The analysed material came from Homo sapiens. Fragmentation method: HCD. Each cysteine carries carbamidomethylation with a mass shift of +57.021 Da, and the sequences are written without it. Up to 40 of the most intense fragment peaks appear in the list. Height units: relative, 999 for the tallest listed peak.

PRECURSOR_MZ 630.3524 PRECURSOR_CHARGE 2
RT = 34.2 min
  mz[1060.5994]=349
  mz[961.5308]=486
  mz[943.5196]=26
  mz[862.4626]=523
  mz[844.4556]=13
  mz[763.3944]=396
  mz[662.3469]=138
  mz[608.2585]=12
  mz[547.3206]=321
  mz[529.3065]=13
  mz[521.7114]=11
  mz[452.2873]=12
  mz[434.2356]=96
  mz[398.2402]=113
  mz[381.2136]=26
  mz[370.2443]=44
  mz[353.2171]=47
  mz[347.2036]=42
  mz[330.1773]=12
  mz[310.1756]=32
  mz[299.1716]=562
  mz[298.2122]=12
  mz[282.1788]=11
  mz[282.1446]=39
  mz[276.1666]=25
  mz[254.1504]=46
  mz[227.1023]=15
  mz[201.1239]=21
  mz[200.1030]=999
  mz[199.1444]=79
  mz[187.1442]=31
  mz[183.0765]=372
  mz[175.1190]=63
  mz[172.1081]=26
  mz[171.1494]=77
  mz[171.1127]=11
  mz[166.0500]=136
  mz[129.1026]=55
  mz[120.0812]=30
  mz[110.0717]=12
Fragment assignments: int VV-CO = 171.1494, a2 = 172.1081, y1 = 175.1190, b2-NH3 = 183.0765, int VV = 199.1444, b2 = 200.1030, int VT = 201.1239, y2 = 276.1666, b3-NH3 = 282.1446, int VVV = 298.2122, b3 = 299.1716, y3-NH3 = 330.1773, y3 = 347.2036, a4 = 370.2443, b4-NH3 = 381.2136, b4 = 398.2402, y4 = 434.2356, y5-H2O = 529.3065, y5 = 547.3206, y6 = 662.3469, y7 = 763.3944, y8-H2O = 844.4556, y8 = 862.4626, y9-H2O = 943.5196, y9 = 961.5308, y10 = 1060.5994
Matches:
#1 AQVVVTDLSATR (0.99)
PTMs: none | Elemental formula: C53H94N16O19 | Monoisotopic mass: 1258.6881 Da | Precursor mass error: +1.7 ppm | Matched intensity: 91% | Cleavages seen: 10 of 11 | From protein: Sorbitol dehydrogenase (SORD, Q00796) | Position in protein: 198-209 | Species: Homo sapiens | Precursor neutral mass: 1258.690 Da | Order not fixed by the main ion series: A1-Q2